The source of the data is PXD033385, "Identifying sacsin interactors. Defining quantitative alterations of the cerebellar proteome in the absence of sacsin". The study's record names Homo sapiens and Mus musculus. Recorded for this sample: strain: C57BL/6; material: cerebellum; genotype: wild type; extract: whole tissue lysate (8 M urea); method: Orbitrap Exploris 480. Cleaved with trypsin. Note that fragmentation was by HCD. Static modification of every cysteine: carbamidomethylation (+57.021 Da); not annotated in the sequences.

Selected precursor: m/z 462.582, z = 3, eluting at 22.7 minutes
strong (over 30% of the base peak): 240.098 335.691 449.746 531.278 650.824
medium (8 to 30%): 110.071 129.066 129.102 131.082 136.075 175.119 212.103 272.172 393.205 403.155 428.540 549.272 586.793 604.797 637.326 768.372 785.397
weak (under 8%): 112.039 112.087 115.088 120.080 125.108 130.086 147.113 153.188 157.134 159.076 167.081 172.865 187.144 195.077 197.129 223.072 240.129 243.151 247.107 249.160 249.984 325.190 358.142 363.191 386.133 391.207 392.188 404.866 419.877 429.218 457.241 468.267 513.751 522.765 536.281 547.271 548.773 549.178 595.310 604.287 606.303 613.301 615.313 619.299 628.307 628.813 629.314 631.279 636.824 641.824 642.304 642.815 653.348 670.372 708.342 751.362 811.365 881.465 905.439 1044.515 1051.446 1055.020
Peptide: LT[Dehydrated]QYIDGQGRPR - 0.90
Modifications: dehydration on T2; Chemical formula: C60H96N20O18; Monoisotopic mass: 1384.7211 Da; Bonds covered: 9 of 11; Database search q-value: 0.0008
Annotated peaks: 112.087 immonium R-NH3 | 136.075 immonium Y | 175.119 y1 | 197.129 b2 | 212.103 int T[Dehydrated]Q | 243.151 y4^2 | 272.172 y2 | 325.190 b3 | 335.691 y6^2 | 393.205 y7^2 | 449.746 y8^2 | 468.267 y4-NH3 | 522.765 y9-NH3^2 | 531.278 y9^2 | 549.272 b10-NH3^2 | 586.793 y10-NH3^2 | 595.310 y10^2 | 628.307 y11-NH3^2 | 636.824 y11^2 | 637.326 y11^2 M+1 | 653.348 y6-NH3 | 670.372 y6 | 768.372 y7-NH3 | 785.397 y7 | 881.465 y8-NH3 | 1044.515 y9-NH3